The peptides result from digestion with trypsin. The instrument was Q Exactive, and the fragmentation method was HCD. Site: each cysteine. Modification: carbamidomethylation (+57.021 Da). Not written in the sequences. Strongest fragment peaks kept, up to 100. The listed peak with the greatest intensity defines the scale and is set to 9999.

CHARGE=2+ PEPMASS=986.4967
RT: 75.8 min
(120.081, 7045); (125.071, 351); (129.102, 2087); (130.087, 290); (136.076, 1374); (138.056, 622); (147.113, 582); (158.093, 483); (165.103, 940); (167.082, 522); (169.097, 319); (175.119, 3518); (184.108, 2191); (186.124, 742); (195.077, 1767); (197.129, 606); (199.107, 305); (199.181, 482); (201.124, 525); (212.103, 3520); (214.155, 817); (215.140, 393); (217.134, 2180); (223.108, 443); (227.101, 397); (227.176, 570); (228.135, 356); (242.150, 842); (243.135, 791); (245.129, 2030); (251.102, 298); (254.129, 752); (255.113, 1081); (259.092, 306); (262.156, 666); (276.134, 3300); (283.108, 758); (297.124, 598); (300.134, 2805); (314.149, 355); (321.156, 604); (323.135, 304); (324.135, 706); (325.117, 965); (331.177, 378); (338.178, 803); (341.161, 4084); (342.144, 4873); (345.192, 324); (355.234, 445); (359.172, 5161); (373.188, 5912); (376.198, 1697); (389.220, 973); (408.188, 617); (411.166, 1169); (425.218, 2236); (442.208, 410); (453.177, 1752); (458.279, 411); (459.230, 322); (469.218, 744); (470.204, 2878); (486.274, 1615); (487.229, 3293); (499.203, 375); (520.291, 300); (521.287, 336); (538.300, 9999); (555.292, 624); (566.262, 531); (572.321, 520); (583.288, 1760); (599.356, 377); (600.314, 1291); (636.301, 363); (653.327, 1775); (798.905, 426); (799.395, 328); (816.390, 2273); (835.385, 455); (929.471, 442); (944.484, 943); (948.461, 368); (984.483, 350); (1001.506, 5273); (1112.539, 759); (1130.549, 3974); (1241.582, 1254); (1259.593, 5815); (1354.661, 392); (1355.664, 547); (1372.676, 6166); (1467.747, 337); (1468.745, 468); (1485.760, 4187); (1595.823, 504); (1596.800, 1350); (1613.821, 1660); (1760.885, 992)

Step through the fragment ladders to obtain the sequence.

Neutral mass 1970.979 Da (precursor m/z 986.4967, 2+).

y series, C-terminal residue first, counted from water plus a proton (19.018):
y1 175.119: +156.101 = R
y3 425.218: +250.099 = a gap that fits S + Y (order open)
y4 538.300: +113.082 = L/I
y5 653.327: +115.027 = D
y6 816.390: +163.063 = Y
y7 944.484: +128.094 = K
y8 1001.506: +57.022 = G
y9 1130.549: +129.043 = E
y10 1259.593: +129.044 = E
y11 1372.676: +113.083 = L/I
y12 1485.760: +113.084 = L/I
y13 1613.821: +128.061 = Q
y14 1760.885: +147.064 = F
MH+ minus the last y ion: 211.10 = a gap that fits N + P (order open)

b ladder (N-terminus first), start = proton (1.007):
b2 212.103: +211.096 = a gap that fits N + P (order open)
b3 359.172: +147.069 = F
b4 487.229: +128.057 = Q
b5 600.314: +113.085 = L/I

These steps get as far as [gap 211.096]FQLLEEGKYDL[gap 250.099]R, leaving the gaps open. L stands for leucine or isoleucine, which have the same mass.

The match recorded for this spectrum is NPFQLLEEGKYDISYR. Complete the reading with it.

The gap of 211.096 is NP, calculated 211.096.
The gap of 250.099 is SY, calculated 250.095.
Its calculated mass is 1970.974 Da, and the precursor gives 1970.979.

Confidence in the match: 0.99
Identified fragments:
538.300	y4
120.081	immonium F
1372.676	y11
373.188	internal-PFQ
1259.593	y10
1001.506	y8
359.172	b3
342.144	b3-NH3
1485.760	y12
341.161	b3-H2O
1130.549	y9
212.103	b2
175.119	y1
276.134	internal-FQ
487.229	b4
470.204	b4-NH3
816.390	y6
425.218	y3
184.108	a2
217.134	internal-PF-CO
245.129	internal-PF
653.327	y5
195.077	b2-NH3
583.288	b5-NH3
1613.821	y13
486.274	internal-PFQL
136.076	immonium Y
1596.800	y13-NH3
600.314	b5
1241.582	y10-H2O
1760.885	y14
389.220	internal-FQL
944.484	y7
242.150	internal-QL
214.155	internal-QL-CO
243.135	internal-LE
1112.539	y9-H2O
469.218	b4-H2O
186.124	internal-GK
408.188	y3-NH3
321.156	y2-NH3
227.176	internal-LL
1355.664	y11-H2O 13C
201.124	internal-IS
572.321	a5
1595.823	y13-H2O
158.093	y1-NH3
199.181	internal-LL-CO
1468.745	y12-NH3
355.234	internal-QLL
223.108	internal-SY-CO
929.471	y15++
798.905	y13-NH3++
215.140	internal-LE-CO
1354.661	y11-H2O
331.177	a3
599.356	internal-PFQLL
636.301	y5-NH3
984.483	y8-NH3
1467.747	y12-H2O
259.092	internal-EE
520.291	y4-H2O
251.102	internal-SY